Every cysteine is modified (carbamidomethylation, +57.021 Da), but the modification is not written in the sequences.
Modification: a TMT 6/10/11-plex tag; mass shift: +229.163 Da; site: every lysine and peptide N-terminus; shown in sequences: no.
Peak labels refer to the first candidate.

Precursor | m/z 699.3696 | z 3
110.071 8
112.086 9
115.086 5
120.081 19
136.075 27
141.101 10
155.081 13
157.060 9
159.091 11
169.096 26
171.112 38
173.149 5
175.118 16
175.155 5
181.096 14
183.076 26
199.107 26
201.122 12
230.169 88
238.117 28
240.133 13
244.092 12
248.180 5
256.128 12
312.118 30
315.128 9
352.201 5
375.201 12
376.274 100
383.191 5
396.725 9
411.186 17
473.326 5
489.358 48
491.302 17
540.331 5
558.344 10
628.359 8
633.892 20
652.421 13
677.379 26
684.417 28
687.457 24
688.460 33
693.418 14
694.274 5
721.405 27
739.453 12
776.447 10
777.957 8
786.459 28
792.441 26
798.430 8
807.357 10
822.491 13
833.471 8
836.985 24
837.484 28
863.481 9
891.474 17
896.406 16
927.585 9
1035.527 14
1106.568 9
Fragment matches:
376.27 → y1
230.17 → tag ion
721.41 → b5
136.08 → imm Y
677.38 → y3
792.44 → b6
491.30 → y2
891.47 → y5
1035.53 → b9
244.09 → int. AGD
159.09 → imm W
558.34 → b4
776.45 → y4
1106.57 → b10
863.48 → b7
315.13 → int. AAGD
540.33 → b4-H2O
Interpretation: LGASYAAGDAVDVWDK
Posterior probability: 0.90
Could also be: none
Precursor mass error: -5.8 ppm
Intensity explained: 36%
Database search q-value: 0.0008
Residues the ladder does not order: L1-S4, G8-D9

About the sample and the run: Species of origin: Chlamydomonas reinhardtii. Sample details: method: TMT 6-plex, Q Exactive Plus. Proteins were subjected to digestion with trypsin. Which fragmentation method? HCD.